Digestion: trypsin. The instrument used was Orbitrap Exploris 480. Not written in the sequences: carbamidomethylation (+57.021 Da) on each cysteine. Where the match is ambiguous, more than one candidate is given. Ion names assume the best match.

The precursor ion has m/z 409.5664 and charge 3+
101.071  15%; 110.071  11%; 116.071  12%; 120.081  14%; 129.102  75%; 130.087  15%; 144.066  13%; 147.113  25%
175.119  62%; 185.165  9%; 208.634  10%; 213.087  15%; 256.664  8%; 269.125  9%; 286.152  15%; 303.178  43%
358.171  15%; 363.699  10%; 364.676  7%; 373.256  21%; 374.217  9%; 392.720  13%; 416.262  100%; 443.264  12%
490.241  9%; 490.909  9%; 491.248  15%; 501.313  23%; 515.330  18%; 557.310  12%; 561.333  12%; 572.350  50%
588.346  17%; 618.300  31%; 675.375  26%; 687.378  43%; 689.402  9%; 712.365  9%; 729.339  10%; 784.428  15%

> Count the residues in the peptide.
The peptide has 11 residues.

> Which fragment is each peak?
mz,ion
175.119,y1
303.178,y2
416.262,y3
208.634,y3^2
515.330,y4
572.350,y5
687.378,y6
784.428,y7
392.720,y7^2
557.310,y10^2
443.264,b4
712.365,b7
286.152,y2-NH3
213.087,PN(deam) internal
101.071,Q immonium

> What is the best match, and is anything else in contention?
LKNSPN(deam)GVIQR 0.99

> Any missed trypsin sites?
1 altogether: after K2.

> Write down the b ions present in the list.
b4 and b7.

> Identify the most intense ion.
The peak at m/z 416.262 is y3: the last 3 residues (IQR), charge 1+.